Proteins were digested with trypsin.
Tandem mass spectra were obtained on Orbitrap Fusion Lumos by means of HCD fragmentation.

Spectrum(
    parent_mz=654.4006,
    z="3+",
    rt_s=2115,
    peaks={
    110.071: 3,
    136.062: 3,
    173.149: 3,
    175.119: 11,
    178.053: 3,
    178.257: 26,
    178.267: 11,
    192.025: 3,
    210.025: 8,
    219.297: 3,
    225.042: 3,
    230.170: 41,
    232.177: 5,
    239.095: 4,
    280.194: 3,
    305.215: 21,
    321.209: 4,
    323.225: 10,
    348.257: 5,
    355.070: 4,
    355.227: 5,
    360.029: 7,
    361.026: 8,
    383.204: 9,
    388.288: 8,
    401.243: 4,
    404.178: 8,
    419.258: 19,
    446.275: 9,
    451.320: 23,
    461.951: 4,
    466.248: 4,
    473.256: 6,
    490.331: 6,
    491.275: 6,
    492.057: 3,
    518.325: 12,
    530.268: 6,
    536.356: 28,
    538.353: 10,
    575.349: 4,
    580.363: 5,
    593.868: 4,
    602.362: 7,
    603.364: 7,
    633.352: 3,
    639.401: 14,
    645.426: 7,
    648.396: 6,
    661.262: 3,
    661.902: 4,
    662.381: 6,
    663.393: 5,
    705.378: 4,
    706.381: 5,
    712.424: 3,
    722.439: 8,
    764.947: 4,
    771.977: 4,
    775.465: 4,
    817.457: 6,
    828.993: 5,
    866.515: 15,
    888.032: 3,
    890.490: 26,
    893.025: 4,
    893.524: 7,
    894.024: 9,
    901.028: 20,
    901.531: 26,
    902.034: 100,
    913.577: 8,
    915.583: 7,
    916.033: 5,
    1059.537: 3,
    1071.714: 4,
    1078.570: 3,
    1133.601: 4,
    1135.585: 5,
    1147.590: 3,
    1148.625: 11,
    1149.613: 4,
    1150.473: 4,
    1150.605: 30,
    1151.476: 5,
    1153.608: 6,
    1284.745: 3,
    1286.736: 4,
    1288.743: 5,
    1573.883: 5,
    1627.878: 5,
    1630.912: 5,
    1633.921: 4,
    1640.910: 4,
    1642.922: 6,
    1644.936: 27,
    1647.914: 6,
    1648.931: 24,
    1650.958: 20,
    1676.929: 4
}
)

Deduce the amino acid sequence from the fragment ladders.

For the precursor at m/z 654.4006 in charge state 3+, the neutral mass is 1960.180 Da.

y series (read from the C-terminus; start 19.018, water plus a proton):
y1 451.320: +432.302 = K(+304.21)
y2 538.353: +87.033 = S
y3 639.401: +101.048 = T
y4 1071.714: +432.313 = K(+304.21)
Mass difference, last y ion to MH+: 889.47 = a gap, not read here

b series (read from the N-terminus; start 1.007, a proton):
b1 419.258: +418.251 = N with the terminal +304.21
b2 518.325: +99.067 = V
b3 575.349: +57.024 = G
b4 662.381: +87.032 = S
b5 775.465: +113.084 = L/I
b6 890.490: +115.025 = D

Assigned peptide [TMTpro]-NVGSLDK[TMTpro]TSK[TMTpro], theoretical mass 1960.177 Da. The ladders do not distinguish L from I.

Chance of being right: 99%
Explained peaks: y1 +K[TMTpro] (451.320), y2 +S (538.353), y3 +T (639.401), y4 +K[TMTpro] (1071.714), y4(2+) (536.356), y5(2+) +D (593.868), y8(2+) +GSL (722.439), y9(2+) +V (771.977), b1 +[TMTpro]-N (419.258), b2 +V (518.325), b3 +G (575.349), b4 +S (662.381), b5 +L (775.465), b6 +D (890.490), b7(2+) +K[TMTpro] (661.902), b8(2+) +T (712.424), a2 (490.331), prec-18(3+) (648.396), whole tag (305.215)